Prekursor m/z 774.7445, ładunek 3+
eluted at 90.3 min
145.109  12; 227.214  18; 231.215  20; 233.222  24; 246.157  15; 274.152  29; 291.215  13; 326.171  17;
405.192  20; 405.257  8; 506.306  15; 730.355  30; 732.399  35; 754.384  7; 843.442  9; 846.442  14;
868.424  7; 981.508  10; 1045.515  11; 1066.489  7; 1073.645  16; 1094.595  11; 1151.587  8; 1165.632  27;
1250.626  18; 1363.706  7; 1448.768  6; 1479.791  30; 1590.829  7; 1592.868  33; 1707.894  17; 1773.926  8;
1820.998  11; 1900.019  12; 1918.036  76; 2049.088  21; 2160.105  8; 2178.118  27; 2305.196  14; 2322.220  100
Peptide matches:
1. (itraq4)-EMPLDISNIAILNPETNK(itraq4) with a sodium ion in place of a proton (+21.982 Da) (unlocalised) - high, 90%
Protein's organism: Neisseria gonorrhoeae | Neutral mass: 2321.212 Da
Annotated peaks: 291.22 = y_1, 405.26 = y_2, 506.31 = y_3, 754.38 = y_5, 868.42 = y_6, 981.51 = y_7, 1094.60 = y_8, 1165.63 = y_9, 1479.79 = y_12, 1592.87 = y_13, 1707.89 = y_14, 1821.00 = y_15, 1918.04 = y_16, 2049.09 = y_17, 274.15 = b_1, 405.19 = b_2, 730.36 = b_5, 843.44 = b_6, 1900.02 = y_16-H2O, 246.16 = a_1, 2322.22 = parent, 326.17 = internal PLD, 145.11 = tag ion

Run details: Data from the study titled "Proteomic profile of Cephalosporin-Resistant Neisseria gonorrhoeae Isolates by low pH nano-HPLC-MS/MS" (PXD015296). Derived from Neisseria gonorrhoeae. Sample conditions: material: cells; medium: GC agar; time: 20 h growth; extract: whole-cell lysate, tryptic peptides; itraq channels: reference strain ATCC 49226 (114) and three cephalosporin-resistant clinical isolates (115, 116, 117). The protease here was trypsin. Data acquired on Q Exactive.